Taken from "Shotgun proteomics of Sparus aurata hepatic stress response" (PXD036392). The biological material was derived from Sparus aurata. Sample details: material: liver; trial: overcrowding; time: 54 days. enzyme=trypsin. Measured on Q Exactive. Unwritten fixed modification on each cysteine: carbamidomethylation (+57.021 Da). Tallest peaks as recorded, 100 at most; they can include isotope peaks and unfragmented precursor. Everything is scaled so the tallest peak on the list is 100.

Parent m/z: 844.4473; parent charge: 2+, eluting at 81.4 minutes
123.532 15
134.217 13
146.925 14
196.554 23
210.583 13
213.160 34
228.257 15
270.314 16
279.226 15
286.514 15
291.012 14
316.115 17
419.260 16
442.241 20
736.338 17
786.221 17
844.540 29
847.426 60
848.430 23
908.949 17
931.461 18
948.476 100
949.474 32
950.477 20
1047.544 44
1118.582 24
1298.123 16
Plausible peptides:
1) LVLDEAVTGAETQSVR	90%
Molecular formula: C71H122N20O27 | Protein match: Anamorsin (CIAPIN1, A0A671WKT7) | Species: Sparus aurata
Peak assignments:
| m/z | ion |
|---|---|
| 847.426 | y8 |
| 948.476 | y9 |
| 1047.544 | y10 |
| 1118.582 | y11 |
| 213.160 | b2 |
| 316.115 | int(DEA) |
| 848.430 | y8 13C |
| 949.474 | y9 13C |
| 950.477 | y9 13C2 |